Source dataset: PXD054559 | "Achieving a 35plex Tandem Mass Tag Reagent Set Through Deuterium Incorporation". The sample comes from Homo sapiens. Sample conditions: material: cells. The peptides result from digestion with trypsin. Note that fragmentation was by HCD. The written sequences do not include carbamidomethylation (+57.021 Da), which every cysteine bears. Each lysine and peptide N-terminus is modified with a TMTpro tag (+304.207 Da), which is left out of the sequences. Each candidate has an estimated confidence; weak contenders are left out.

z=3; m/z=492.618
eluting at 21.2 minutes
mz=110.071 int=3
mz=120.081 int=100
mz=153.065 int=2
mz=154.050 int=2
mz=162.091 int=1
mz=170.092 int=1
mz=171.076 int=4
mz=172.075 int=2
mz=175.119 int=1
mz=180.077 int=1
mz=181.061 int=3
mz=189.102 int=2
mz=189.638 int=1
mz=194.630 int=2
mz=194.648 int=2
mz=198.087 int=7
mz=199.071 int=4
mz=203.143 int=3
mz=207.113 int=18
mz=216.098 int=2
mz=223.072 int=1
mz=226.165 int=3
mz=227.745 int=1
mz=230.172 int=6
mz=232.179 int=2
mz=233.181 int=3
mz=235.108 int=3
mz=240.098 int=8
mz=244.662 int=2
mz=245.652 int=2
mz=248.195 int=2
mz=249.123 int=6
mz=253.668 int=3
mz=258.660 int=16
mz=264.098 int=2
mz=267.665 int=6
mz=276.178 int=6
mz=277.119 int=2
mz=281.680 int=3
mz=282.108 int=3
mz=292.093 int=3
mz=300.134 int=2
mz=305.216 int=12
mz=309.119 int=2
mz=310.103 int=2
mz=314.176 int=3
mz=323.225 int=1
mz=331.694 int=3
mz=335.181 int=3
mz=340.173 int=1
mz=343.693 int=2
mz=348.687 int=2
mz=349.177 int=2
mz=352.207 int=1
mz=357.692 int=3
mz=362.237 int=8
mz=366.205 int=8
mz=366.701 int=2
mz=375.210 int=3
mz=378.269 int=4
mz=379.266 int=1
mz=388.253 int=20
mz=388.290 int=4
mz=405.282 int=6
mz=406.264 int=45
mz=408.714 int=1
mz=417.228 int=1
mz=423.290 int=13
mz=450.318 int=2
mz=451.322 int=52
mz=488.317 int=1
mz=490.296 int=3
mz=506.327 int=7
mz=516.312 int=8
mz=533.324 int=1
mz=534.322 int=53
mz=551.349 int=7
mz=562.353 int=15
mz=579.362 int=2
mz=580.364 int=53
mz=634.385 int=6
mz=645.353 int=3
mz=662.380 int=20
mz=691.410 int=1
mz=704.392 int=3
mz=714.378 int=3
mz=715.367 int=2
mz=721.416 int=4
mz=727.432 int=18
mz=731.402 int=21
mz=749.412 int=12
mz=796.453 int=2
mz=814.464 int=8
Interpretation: TQQSFEK
Probability correct: 99%
Modifications: only the fixed ones; Molecular formula: C53[13C]14H108N12[15N]4O20; Calculated mass: 1474.8277 Da; Backbone bonds with an ion: 6 of 6; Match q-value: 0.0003; Neutral mass: 1474.832 Da; Residues the ladder does not order: none
Peak assignments: imm(F) = 120.081; b2 = 534.322; y2 = 580.364; y1 = 451.322; b1 = 406.264; b4-18 = 731.402; b3 = 662.380; internal-SF-28 = 207.113; y3 = 727.432; y2-18 = 562.353; b4 = 749.412; tag ion = 305.216; y4 = 814.464; b2-18 = 516.312; a2 = 506.327; internal-QS-18 = 198.087; internal-FE-28 = 249.123; a3 = 634.385; a4 = 721.416; a1 = 378.269; y2-18(2+) = 281.680; b3-17 = 645.353; y1(2+) = 226.165; internal-SF = 235.108; internal-FE = 277.119; y4-18 = 796.453; internal-QS = 216.098